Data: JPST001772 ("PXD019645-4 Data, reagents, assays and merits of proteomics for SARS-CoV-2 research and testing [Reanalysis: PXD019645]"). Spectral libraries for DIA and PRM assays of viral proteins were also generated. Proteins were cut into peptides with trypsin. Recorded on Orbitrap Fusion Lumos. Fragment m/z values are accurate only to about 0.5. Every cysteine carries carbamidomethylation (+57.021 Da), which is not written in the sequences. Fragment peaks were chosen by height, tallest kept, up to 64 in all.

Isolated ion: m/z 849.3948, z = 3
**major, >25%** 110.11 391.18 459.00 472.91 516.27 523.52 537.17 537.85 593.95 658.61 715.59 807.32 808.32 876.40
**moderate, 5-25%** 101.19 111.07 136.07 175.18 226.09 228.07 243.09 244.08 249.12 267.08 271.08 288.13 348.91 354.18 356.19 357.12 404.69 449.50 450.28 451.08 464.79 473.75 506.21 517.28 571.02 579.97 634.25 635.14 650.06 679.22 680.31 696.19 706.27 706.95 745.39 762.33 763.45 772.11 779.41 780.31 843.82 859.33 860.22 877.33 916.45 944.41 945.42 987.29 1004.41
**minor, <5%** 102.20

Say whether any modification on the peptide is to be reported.
Nope.

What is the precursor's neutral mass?
A neutral mass of 2545.163 Da follows from (m/z − 1.00728) × 3.

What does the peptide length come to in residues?
20 residues.

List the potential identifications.
MRLDYQHEIENLQNQQDSER (prob. 0.99)

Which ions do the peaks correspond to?
110.11	imm(H)
136.07	imm(Y)
175.18	y1
271.08	b2-17
288.13	b2
391.18	y3
472.91	b7^2+
506.21	y4
516.27	b4
517.28	b4 isotope
537.17	b8^2+
593.95	b9^2+
634.25	y5
635.14	y5 isotope
658.61	b10^2+
679.22	b5
680.31	b5 isotope
706.27	b11-18^2+
715.59	b11^2+
745.39	y6-17
762.33	y6
772.11	b12^2+
779.41	a6
807.32	b6
808.32	b6 isotope
859.33	y7-17
860.22	y7-17 isotope
876.40	y7
877.33	y7 isotope
916.45	a7
944.41	b7
945.42	b7 isotope
1004.41	y8

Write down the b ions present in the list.
b2, b4, b5, b6, b7, b8, b9, b10, b11 and b12.

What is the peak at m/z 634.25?
Peak m/z 634.25 -> y5: the last 5 residues (QDSER), charge 1+.